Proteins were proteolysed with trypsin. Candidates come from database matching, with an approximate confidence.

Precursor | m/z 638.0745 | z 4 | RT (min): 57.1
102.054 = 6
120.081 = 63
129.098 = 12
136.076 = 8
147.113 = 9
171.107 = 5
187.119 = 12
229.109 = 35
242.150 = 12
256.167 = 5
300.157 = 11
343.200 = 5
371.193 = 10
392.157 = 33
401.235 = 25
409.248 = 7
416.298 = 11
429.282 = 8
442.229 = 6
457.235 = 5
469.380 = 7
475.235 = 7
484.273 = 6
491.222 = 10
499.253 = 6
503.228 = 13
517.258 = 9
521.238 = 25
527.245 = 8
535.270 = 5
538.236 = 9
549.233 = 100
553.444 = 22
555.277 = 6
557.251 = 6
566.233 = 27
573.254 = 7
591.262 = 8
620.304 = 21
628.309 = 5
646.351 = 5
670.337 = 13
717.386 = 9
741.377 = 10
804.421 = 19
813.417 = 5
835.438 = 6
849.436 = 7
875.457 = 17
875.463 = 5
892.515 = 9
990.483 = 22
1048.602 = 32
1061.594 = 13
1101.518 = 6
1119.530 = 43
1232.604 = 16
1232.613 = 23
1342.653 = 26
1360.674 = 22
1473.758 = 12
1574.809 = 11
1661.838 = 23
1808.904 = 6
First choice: VEAALADAFSTLQIEDASADDLRK [very high]
Mods: none; Elemental formula: C109H177N29O41; Theoretical neutral mass: 2548.2657 Da; Precursor error: +1.3 ppm; Matched intensity: 41%; Backbone bonds with an ion: 18 of 23; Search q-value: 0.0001
Fragment annotation:
mz,ion
120.081,imm(F)
1119.530,y(10)
1342.653,y(12)-18
1232.613,y(11)
1661.838,y(15)
990.483,y(9)
1360.674,y(12)
804.421,y(7)
875.457,y(8)
670.337,b(7)
1473.758,y(13)
1574.809,y(14)
416.298,y(3)
300.157,b(3)
371.193,b(4)
741.377,b(8)
717.386,y(6)
147.113,y(1)
102.054,imm(E)
484.273,b(5)
1101.518,y(10)-18
1808.904,y(16)
646.351,y(5)
256.167,int AAL
343.200,a(4)